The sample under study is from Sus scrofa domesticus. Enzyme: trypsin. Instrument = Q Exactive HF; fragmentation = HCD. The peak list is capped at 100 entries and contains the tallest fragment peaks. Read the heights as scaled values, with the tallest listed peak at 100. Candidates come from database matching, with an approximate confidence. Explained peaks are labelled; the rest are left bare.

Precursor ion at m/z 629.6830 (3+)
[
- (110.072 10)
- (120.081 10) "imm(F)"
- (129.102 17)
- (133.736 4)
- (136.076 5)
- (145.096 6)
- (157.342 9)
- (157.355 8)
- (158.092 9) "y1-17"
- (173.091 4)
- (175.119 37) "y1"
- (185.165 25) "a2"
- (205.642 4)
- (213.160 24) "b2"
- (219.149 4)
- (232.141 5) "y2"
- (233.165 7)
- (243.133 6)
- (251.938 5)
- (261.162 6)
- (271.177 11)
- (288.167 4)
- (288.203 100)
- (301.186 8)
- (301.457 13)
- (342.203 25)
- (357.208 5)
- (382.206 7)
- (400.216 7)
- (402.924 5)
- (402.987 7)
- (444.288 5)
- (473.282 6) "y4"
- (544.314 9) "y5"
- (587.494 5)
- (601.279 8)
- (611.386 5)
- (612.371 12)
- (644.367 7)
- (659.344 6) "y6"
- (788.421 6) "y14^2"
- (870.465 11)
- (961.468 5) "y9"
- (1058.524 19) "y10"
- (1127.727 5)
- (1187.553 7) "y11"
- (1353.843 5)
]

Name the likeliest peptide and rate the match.
VIVFIKEPSSQDALQGR 0.99

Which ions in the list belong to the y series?
y1, y2, y4, y5, y6, y9, y10, y11 and y14.

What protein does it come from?
Inactive tyrosine-protein kinase 7 (PTK7, F1RRN0), residues 56 to 72 (other genes whose proteins hold it: 4).

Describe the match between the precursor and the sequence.
Using the theoretical m/z of 629.6827, one obtains an error of +0.5 ppm.